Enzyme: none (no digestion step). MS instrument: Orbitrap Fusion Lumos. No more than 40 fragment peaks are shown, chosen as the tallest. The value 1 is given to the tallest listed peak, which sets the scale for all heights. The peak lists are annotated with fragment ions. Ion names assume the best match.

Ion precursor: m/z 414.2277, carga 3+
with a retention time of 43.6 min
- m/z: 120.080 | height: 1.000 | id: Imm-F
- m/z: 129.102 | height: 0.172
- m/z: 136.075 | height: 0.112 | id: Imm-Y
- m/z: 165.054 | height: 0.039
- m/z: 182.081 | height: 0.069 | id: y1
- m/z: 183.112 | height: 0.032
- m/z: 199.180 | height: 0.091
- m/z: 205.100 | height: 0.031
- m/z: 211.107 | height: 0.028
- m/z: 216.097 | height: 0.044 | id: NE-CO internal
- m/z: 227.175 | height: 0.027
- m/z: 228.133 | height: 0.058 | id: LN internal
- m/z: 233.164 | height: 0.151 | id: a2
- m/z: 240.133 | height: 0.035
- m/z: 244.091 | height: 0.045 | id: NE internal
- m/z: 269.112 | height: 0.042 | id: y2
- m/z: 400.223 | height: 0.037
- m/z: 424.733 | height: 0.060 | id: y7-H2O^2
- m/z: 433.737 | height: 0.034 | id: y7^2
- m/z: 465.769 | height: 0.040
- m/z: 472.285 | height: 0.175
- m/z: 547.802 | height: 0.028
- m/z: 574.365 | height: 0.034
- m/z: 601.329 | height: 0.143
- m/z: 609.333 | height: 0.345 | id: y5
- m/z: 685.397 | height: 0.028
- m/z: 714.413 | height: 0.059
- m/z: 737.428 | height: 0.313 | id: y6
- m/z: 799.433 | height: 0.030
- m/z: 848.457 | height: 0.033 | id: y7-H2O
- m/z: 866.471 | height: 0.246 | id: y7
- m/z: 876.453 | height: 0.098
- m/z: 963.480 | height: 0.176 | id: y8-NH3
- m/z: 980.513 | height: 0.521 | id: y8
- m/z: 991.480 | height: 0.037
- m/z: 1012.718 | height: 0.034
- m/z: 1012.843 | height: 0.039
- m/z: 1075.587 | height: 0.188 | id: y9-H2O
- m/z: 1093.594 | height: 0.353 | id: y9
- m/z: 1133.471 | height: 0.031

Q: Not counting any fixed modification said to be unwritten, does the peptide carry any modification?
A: Modifications to report: none.

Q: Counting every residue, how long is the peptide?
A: Its length is 10 residues.

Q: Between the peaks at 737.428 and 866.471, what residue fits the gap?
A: Observed difference: 129.043. Matching residue: glutamate (E). Residue mass: 129.043.

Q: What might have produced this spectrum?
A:
1) FLNEKARLSY (0.99)

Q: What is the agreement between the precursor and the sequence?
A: The computed m/z is 414.2277; the error is therefore +0.1 ppm.

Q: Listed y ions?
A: y1, y2, y5, y6, y7, y8 and y9.

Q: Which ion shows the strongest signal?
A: Ion: Imm-F. m/z: 120.080. Corresponds to the immonium ion of phenylalanine.